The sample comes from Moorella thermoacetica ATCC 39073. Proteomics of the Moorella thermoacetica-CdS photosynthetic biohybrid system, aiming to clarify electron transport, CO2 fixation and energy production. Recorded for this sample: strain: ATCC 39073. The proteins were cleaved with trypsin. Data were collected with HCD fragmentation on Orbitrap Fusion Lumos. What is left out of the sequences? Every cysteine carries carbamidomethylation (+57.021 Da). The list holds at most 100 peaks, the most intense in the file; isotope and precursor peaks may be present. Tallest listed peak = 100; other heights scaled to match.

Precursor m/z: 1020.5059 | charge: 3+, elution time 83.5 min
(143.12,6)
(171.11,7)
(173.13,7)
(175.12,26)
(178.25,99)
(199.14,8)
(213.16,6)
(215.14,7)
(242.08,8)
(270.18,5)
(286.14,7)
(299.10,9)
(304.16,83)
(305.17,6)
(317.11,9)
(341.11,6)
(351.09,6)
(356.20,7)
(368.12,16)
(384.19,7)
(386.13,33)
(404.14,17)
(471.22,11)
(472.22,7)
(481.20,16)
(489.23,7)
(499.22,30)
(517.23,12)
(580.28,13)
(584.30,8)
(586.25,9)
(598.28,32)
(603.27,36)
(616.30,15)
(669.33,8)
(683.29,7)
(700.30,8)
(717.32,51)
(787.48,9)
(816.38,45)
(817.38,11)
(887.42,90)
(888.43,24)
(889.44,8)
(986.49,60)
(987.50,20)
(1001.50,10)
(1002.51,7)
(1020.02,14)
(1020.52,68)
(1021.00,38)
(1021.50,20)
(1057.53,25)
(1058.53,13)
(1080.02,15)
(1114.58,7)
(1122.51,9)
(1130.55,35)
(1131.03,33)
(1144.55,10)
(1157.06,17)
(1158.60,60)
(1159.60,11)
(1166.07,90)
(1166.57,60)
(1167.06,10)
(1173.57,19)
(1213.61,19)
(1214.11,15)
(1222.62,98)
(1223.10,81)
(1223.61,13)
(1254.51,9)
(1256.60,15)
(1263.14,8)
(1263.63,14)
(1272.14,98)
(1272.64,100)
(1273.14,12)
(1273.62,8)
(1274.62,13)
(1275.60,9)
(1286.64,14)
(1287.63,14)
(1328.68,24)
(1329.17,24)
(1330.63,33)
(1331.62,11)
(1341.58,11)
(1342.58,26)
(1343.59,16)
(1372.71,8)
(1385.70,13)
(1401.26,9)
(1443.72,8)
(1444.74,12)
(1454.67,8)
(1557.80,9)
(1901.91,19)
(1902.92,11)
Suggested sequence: DGSGSIVIATTRPETMLGDTAVAVNPSDER
Assignment confidence: secure, 99%
Could also be: n/a
Modified residues: none
Chemical formula: C126H211N37O49S
Theoretical neutral mass: 3058.4877 Da
Precursor error: +2.7 ppm
Matched intensity: 66%
Bond coverage: 19 of 29
Assignments: 1272.64: y24²⁺ M+1 | 1222.62: y23²⁺ | 1272.14: y24²⁺ | 1166.07: y22²⁺ | 887.42: y8 | 304.16: y2 | 1158.60: b12 | 1166.57: y22²⁺ M+1 | 986.49: y9 | 717.32: y6 | 816.38: y7 | 603.27: y5 | 1130.55: y21²⁺ | 386.13: b5-H2O | 1330.63: y13 | 598.28: b7-H2O | 499.22: b6-H2O | 175.12: y1 | 1057.53: y10 | 1329.17: y25²⁺ M+1 | 1328.68: y25²⁺ | 888.43: y8 M+1 | 987.50: y9 M+1 | 1901.91: b19 | 1213.61: y23-H2O²⁺ | 1157.06: y22-H2O²⁺ | 404.14: b5 | 616.30: b7 | 1080.02: y20²⁺ | 1214.11: y23-H2O²⁺ M+1 | 1263.63: y24-NH3²⁺ | 1058.53: y10 M+1 | 517.23: b6 | 1273.14: y24²⁺ M+2 | 1444.74: y14 M+1 | 817.38: y7 M+1 | 1159.60: b12 M+1 | 1902.92: b19 M+1 | 1167.06: y22²⁺ M+2 | 299.10: b4-H2O | 586.25: y5-NH3 | 317.11: b4 | 700.30: y6-NH3 | 1443.72: y14 | 242.08: b3-H2O | 1263.14: y24-H2O²⁺ | 286.14: internal-LGD | 171.11: internal-LG | 489.23: a6 | 305.17: y2 M+1 | 213.16: internal-IV | 143.12: internal-LG-CO | 270.18: internal-VAV